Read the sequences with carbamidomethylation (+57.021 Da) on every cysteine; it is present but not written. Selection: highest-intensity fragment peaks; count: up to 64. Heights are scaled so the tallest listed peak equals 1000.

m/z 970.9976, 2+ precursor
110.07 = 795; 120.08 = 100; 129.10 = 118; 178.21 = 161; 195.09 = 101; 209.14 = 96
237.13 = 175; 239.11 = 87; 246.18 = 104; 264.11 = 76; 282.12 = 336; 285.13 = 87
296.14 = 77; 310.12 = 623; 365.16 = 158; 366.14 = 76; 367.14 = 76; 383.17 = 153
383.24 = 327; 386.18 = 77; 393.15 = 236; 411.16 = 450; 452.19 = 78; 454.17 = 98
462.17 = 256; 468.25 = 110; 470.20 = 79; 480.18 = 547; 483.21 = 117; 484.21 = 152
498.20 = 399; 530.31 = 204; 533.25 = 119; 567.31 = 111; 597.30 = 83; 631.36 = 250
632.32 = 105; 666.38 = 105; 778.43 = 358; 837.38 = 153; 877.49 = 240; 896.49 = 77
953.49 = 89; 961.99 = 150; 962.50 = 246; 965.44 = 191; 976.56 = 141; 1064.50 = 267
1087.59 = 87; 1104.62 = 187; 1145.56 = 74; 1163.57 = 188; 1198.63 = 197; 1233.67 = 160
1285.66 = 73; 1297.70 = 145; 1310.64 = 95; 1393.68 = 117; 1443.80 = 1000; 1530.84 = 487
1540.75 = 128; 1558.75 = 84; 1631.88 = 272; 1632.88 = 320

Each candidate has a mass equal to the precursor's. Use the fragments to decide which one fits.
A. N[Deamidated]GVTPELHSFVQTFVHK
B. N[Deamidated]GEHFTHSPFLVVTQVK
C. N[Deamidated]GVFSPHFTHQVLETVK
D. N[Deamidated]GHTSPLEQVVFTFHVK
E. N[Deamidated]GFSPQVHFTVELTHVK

Option: D; peptide: N[Deamidated]GHTSPLEQVVFTFHVK. Matched ions (b and y): 5 for A, 1 for B, 1 for C, 21 for D and 3 for E.

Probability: 99%
Annotation: 246.18: y2 | 383.24: y3 | 530.31: y4 | 631.36: y5 | 778.43: y6 | 877.49: y7 | 976.56: y8 | 1104.62: y9 | 1233.67: y10 | 1443.80: y12 | 1530.84: y13 | 1631.88: y14 | 310.12: b3 | 411.16: b4 | 498.20: b5 | 837.38: b8 | 965.44: b9 | 1064.50: b10 | 1163.57: b11 | 1310.64: b12 | 1558.75: b14 | 129.10: y1-H2O | 1087.59: y9-NH3 | 393.15: b4-H2O | 480.18: b5-H2O | 1145.56: b11-H2O | 1393.68: b13-H2O | 1540.75: b14-H2O | 282.12: a3 | 383.17: a4 | 470.20: a5 | 961.99: precursor-H2O++ | 195.09: internal GH | 209.14: internal HV-CO | 237.13: internal HV | 239.11: internal HT | 285.13: internal FH | 296.14: internal GHT | 386.18: internal TFH | 468.25: internal PLEQ | 533.25: internal FTFH | 567.31: internal PLEQV | 666.38: internal PLEQVV | 110.07: imm H | 120.08: imm F | 962.50: precursor-H2O++ isotope | 1632.88: y14 isotope